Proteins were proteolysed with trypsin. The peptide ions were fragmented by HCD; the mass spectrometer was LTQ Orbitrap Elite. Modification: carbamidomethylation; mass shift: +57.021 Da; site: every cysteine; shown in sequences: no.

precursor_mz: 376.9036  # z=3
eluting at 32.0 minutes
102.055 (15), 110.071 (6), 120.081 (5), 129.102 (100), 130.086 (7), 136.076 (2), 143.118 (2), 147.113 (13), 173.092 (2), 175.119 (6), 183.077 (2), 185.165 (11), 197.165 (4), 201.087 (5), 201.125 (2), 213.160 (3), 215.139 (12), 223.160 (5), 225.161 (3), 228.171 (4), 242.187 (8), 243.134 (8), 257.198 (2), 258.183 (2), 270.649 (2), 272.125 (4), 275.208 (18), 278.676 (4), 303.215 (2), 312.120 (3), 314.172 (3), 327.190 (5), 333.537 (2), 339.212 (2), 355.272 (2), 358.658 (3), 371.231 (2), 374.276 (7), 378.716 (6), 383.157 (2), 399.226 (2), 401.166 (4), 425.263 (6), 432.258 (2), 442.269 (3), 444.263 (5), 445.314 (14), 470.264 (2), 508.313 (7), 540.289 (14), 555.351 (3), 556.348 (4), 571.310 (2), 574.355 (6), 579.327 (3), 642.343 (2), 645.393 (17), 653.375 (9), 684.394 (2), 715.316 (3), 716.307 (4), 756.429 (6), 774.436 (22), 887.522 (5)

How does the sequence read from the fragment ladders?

The precursor's neutral mass is 1127.689 Da, given m/z 376.9036 and charge 3+.

Take water plus a proton (19.018) as the start and read the y series from the C-terminus:
y1 147.113: +128.095 = K
y2 275.208: +128.095 = K
y3 374.276: +99.068 = V
y4 445.314: +71.038 = A
y5 574.355: +129.041 = E
y6 645.393: +71.038 = A
y7 774.436: +129.043 = E
y8 887.522: +113.086 = L/I
Delta (MH+ - last y): 241.17 = a gap (could be K + L/I, in either order)

b ladder as read from the N-terminus, with a proton (1.007) as the base:
b2 242.187: +241.180 = a gap (could be K + L/I, in either order)
b3 355.272: +113.085 = L/I
b5 555.351: +200.079 = a gap (could be A + E, in either order)
b6 684.394: +129.043 = E

What the steps support is [gap 241.180]LEAEAVKK; they leave the rest open. I and L are not distinguished.

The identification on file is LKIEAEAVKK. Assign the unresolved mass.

LK weighs 241.179, for the gap of 241.180.
Peptide mass: 1127.691 Da (calculated).

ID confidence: 0.99
Ion assignments: 129.102: y1-H2O; 774.436: y7; 275.208: y2; 645.393: y6; 102.055: imm. E; 445.314: y4; 147.113: y1; 242.187: b2; 130.086: y1-NH3; 508.313: y9^2+; 374.276: y3; 574.355: y5; 756.429: y7-H2O; 378.716: y7-H2O^2+; 223.160: y4^2+; 887.522: y8; 444.263: y8^2+; 401.166: internal EAEA; 278.676: y5-H2O^2+; 272.125: internal AEA; 556.348: y5-H2O; 442.269: internal KIEA; 555.351: b5; 314.172: internal IEA; 225.161: b2-NH3; 257.198: y2-H2O; 684.394: b6; 339.212: y9^3+; 371.231: precursor-NH3^3+; 355.272: b3; 258.183: y2-NH3